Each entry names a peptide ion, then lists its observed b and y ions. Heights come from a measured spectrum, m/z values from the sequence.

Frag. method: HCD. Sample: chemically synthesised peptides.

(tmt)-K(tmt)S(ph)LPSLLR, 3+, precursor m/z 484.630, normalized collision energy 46
175.119 : 100 "y1+"
288.203 : 7 "y2+"
293.190 : 2 "y5++"
294.218 : 27 "b1++"
377.717 : 6 "b2++"
401.287 : 4 "y3+"
434.259 : 2 "b3++"
488.319 : 7 "y4+"
585.372 : 22 "y5+"
587.428 : 4 "b1+"
698.456 : 5 "y6+"

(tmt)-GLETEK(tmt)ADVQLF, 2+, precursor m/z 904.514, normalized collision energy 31
166.086 : 2 "y1+"
279.170 : 1 "y2+"
287.192 : 2 "b1+"
400.276 : 3 "b2+"
529.318 : 7 "b3+"
558.837 : 5 "b6++"
594.355 : 6 "b7++"
630.366 : 2 "b4+"
651.869 : 98 "b8++"
701.403 : 27 "b9++"
759.409 : 6 "b5+"
765.432 : 100 "b10++"
821.974 : 53 "b11++"
1049.619 : 4 "y7+"
1116.667 : 2 "b6+"
1178.662 : 1 "y8+"
1187.704 : 1 "b7+"
1279.710 : 4 "y9+"
1302.731 : 6 "b8+"
1401.799 : 4 "b9+"
1408.752 : 2 "y10+"
1521.836 : 1 "y11+"

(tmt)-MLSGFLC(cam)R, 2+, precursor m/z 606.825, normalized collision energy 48
175.119 : 80 "y1+"
335.150 : 14 "y2+"
361.211 : 77 "b1+"
448.234 : 6 "y3+"
474.295 : 34 "b2+"
561.327 : 39 "b3+"
595.302 : 4 "y4+"
618.348 : 100 "b4+"
652.324 : 7 "y5+"
739.356 : 11 "y6+"
765.417 : 27 "b5+"
852.440 : 9 "y7+"
878.501 : 3 "b6+"
1038.531 : 3 "b7+"